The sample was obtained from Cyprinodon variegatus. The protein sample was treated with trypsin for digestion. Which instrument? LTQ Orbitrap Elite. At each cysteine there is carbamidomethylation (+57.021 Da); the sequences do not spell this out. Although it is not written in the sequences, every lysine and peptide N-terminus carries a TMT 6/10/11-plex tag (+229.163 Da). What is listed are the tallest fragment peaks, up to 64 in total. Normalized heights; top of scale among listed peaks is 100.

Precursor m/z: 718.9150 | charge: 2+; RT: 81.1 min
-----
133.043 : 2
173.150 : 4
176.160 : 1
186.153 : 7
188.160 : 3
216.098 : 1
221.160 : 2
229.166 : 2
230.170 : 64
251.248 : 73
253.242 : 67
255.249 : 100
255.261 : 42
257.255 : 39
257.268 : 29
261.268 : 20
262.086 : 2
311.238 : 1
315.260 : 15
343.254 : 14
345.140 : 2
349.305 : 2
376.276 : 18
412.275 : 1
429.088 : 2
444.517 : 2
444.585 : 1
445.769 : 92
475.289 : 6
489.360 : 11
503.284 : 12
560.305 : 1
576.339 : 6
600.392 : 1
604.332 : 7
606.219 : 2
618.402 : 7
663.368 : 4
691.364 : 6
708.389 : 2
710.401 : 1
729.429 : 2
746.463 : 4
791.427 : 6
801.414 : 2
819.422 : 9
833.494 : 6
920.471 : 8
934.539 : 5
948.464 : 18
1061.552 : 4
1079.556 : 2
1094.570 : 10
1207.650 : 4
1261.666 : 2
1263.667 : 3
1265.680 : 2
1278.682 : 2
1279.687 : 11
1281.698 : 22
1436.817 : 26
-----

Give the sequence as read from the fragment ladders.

Precursor record: m/z 718.9150 | charge 2+ | neutral mass 1435.815 Da.

y series, C-terminal residue first, counted from water plus a proton (19.018):
y1 376.276: +357.258 = K(+229.16)
y2 489.360: +113.084 = L/I
y3 618.402: +129.042 = E
y4 746.463: +128.061 = Q
y5 833.494: +87.031 = S
y6 934.539: +101.045 = T
y7 1094.570: +160.031 = C(+57.02)
From the final y ion to the whole peptide (MH+): 342.25 = L/I with the terminal +229.16

With a proton (1.007) as the starting point, the b ladder from the N-terminus reads:
b1 343.254: +342.247 = L/I with the terminal +229.16
b2 503.284: +160.030 = C(+57.02)
b3 604.332: +101.048 = T
b4 691.364: +87.032 = S
b5 819.422: +128.058 = Q
b6 948.464: +129.042 = E
b7 1061.552: +113.088 = L/I
MH+ minus water minus the last b ion: 357.26 = K(+229.16)

The assignment is LCTSQEIK, and calculation gives its mass as 1435.811 Da. Telling L from I takes more than these masses.

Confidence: high, 99%
Fragment annotation: 230.170: tag ion | 1436.817: p | 948.464: b6 | 376.276: y1 | 315.260: a1 | 343.254: b1 | 503.284: b2 | 489.360: y2 | 1094.570: y7 | 819.422: b5 | 920.471: a6 | 604.332: b3 | 618.402: y3 | 833.494: y5 | 576.339: a3 | 475.289: a2 | 791.427: a5 | 691.364: b4 | 934.539: y6 | 663.368: a4 | 1061.552: b7 | 746.463: y4 | 801.414: b5-H2O | 729.429: y4-NH3 | 133.043: C(cam) immonium | 710.401: p-NH3²⁺ | 600.392: y3-H2O